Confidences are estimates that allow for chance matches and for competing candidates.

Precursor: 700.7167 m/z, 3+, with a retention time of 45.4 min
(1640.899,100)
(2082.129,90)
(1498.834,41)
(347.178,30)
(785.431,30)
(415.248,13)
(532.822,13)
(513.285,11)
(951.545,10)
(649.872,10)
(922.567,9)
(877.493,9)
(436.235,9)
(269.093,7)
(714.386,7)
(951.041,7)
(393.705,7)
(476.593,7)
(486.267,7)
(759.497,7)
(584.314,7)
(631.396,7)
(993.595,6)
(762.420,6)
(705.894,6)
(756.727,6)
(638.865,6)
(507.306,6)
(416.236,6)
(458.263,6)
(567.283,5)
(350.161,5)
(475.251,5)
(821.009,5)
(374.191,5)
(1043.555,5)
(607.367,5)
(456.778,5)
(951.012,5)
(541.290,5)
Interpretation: QAFIAAAESFAAYKGTVAKR
Certainty: 99%
Modified residues: none | Formula: C96H150N26O27 | Monoisotopic mass: 2099.1164 Da | Error: +5.7 ppm | Cleavages seen: 12 of 19 | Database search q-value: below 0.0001
Ion assignments: 631.396 [y6]; 759.497 [y7]; 922.567 [y8]; 993.595 [y9]; 532.822 [y10^2]; 649.872 [y12^2]; 714.386 [y13^2]; 1498.834 [y14]; 785.431 [y15^2]; 1640.899 [y16]; 877.493 [y17^2]; 951.012 [y18^2]; 347.178 [b3]; 513.285 [b5-H2O]

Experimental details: Sample organism: Arabidopsis thaliana. Seedling proteins extracted in sucrose/Tris buffer, anti-GFP magnetic bead immunoprecipitation, DTT reduction, iodoacetamide alkylation, trypsin digestion; Easy-nLC 1200 coupled to timsTOF Pro LC-MS/MS. Recorded for this sample: material: seedlings; time: 10 days; extract: anti-GFP immunoprecipitation. The protein sample was treated with trypsin for digestion. Run on timsTOF Pro, fragmented with CID.